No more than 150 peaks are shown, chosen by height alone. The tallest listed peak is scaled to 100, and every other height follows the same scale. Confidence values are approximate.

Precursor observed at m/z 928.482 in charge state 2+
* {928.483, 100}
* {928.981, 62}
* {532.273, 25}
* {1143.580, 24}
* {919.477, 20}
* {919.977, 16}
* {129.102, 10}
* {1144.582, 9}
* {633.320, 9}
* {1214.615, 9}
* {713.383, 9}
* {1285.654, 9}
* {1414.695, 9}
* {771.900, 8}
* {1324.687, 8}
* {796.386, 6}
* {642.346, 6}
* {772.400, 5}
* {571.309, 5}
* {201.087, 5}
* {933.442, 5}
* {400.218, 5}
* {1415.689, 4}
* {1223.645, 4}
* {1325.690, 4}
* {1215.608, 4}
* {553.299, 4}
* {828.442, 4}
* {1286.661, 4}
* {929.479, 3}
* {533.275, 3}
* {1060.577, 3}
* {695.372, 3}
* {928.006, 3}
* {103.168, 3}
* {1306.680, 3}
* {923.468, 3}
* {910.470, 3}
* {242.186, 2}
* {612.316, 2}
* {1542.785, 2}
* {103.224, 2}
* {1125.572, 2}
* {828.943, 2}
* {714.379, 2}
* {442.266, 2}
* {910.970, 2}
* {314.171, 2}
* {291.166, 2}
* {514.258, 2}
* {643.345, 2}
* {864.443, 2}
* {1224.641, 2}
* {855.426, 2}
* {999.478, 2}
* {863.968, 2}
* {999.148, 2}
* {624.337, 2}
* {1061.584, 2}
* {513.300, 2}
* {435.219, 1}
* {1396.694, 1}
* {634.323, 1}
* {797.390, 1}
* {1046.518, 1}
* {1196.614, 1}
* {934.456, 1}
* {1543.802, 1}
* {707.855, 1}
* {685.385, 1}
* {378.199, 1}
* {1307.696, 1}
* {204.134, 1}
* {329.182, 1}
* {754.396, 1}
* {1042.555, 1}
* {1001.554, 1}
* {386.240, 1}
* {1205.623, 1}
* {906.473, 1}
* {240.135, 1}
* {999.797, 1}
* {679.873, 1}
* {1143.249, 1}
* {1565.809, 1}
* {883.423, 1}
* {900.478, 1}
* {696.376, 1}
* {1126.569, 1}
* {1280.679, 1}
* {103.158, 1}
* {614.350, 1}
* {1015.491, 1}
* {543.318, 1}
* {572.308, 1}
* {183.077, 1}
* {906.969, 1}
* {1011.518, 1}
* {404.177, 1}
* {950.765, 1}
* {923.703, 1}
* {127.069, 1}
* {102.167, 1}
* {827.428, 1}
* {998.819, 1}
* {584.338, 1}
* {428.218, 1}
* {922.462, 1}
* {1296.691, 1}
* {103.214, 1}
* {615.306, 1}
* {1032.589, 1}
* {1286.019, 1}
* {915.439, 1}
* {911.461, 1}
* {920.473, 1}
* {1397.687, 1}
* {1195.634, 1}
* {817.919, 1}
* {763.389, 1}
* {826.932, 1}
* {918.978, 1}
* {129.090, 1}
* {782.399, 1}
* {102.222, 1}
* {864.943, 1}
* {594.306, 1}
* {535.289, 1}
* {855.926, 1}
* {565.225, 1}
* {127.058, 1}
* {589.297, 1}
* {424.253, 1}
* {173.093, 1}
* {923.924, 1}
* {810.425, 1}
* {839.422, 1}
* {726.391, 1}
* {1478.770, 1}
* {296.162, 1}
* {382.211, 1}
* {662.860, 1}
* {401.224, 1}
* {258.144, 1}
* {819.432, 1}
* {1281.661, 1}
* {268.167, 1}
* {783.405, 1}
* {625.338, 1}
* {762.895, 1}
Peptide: EAIKEAAPLHYTPGSSGK (0.99)
Modifications: none
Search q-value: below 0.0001
From protein: Uncharacterized protein (Amuc_1936, B2UNN3)
Protein's organism: Akkermansia muciniphila
Fragment ions:
129.102 → y(1)-18
173.093 → a(2)
183.077 → b(2)-18
201.087 → b(2)
204.134 → y(2)
240.135 → int(AAP)
242.186 → int(IK)
258.144 → int(KE)
291.166 → y(3)
296.162 → b(3)-18
314.171 → b(3)
329.182 → int(KEA)
378.199 → y(4)
400.218 → int(KEAA)
401.224 → int(KEAA) M+1
424.253 → b(4)-18
435.219 → y(5)
442.266 → b(4)
514.258 → y(6)-18
532.273 → y(6)
533.275 → y(6) M+1
553.299 → b(5)-18
571.309 → b(5)
572.308 → b(5) M+1
612.316 → int(PLHYT)
614.350 → a(6)
615.306 → y(7)-18
624.337 → b(6)-18
625.338 → b(6)-18 M+1
633.320 → y(7)
634.323 → y(7) M+1
642.346 → b(6)
643.345 → b(6) M+1
685.385 → a(7)
695.372 → b(7)-18
696.376 → b(7)-18 M+1
707.855 → y(14)^2
713.383 → b(7)
762.895 → y(15)-18^2
763.389 → y(15)-17^2
771.900 → y(15)^2
772.400 → y(15)^2 M+1
796.386 → y(8)
797.390 → y(8) M+1
817.919 → b(16)-18^2
819.432 → y(16)-18^2
828.442 → y(16)^2
828.943 → y(16)^2 M+1
855.426 → b(17)^2
855.926 → b(17)^2 M+1
863.968 → y(17)^2
915.439 → y(9)-18
919.477 → parent-18^2
919.977 → parent-18^2 M+1
920.473 → parent-18^2 M+2
928.483 → parent^2
928.981 → parent^2 M+1
929.479 → parent^2 M+2
933.442 → y(9)
1032.589 → a(10)
1046.518 → y(10)
1060.577 → b(10)
1061.584 → b(10) M+1
1125.572 → y(11)-18
1126.569 → y(11)-18 M+1
1143.580 → y(11)
1144.582 → y(11) M+1
1196.614 → y(12)-18
1205.623 → b(11)-18
1214.615 → y(12)
1215.608 → y(12) M+1
1223.645 → b(11)
1224.641 → b(11) M+1
1285.654 → y(13)
1286.661 → y(13) M+1
1296.691 → a(12)
1306.680 → b(12)-18
1324.687 → b(12)
1325.690 → b(12) M+1
1396.694 → y(14)-18
1397.687 → y(14)-18 M+1
1414.695 → y(14)
1415.689 → y(14) M+1
1478.770 → b(14)
1542.785 → y(15)
1565.809 → b(15)

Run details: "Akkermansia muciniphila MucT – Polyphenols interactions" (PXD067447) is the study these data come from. Organism of origin: Akkermansia muciniphila ATCC BAA-835. The sample: strain: MucT (ATCC BAA-835); material: cells; medium: basal medium; treatment: vehicle control; time: 12 h. Proteins were proteolysed with trypsin. The fragmentation method was HCD, and the measurements were made on Orbitrap Exploris 480.